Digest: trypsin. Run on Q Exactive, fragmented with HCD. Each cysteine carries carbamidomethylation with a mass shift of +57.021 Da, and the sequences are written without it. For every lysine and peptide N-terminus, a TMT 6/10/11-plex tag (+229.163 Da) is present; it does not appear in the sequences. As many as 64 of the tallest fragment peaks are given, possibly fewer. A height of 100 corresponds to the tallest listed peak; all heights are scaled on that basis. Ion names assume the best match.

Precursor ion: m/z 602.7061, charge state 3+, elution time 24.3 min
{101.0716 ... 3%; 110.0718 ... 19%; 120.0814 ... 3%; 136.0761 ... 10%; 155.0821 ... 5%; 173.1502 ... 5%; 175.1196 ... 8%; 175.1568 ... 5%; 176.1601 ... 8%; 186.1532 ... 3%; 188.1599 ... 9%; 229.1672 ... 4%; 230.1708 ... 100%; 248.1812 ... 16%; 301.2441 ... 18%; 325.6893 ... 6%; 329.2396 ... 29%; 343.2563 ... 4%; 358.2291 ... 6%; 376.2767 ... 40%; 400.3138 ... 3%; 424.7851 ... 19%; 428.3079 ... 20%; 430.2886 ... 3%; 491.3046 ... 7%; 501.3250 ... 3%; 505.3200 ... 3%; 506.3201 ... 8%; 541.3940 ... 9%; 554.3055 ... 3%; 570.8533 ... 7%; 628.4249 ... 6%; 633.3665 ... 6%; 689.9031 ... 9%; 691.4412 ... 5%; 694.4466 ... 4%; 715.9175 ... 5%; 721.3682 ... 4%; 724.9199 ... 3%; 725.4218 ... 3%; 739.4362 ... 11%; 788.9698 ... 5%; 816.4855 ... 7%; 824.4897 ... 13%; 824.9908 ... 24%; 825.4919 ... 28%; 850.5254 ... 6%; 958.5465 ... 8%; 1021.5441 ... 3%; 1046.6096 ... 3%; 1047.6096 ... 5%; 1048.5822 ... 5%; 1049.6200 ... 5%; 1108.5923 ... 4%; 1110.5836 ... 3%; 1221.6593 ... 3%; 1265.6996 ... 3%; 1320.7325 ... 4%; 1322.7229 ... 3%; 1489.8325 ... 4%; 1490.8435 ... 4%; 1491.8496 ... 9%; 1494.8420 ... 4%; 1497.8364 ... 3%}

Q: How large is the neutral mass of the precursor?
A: The value is 1805.096 Da, the product of (m/z − 1.00728) and 3.

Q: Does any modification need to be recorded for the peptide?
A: No, there is none to report.

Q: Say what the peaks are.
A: 376.2767 [y1]; 491.3046 [y2]; 424.7851 [y3^2]; 633.3665 [y7^2]; 689.9031 [y8^2]; 739.4362 [y9^2]; 329.2396 [b1]; 428.3079 [b2]; 541.3940 [b3]; 628.4249 [b4]; 958.5465 [b7]; 715.9175 [b9^2]; 301.2441 [a1]; 400.3138 [a2]; 101.0716 [Q immonium]; 230.1708 [whole tag]

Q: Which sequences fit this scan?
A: VVLSSQDKDK
Probability correct: 99%

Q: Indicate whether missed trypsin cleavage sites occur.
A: Missed sites: 1, after K8.

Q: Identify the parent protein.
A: BOS complex subunit NOMO1 (NOMO1, Q15155), residues 431 to 440 (not unique: other genes encoding it, 2).

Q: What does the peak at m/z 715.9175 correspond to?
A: The m/z 715.9175 peak is b9^2, meaning the first 9 residues (VVLSSQDKD), charge 2+.

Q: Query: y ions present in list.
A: y1, y2, y3, y7, y8 and y9.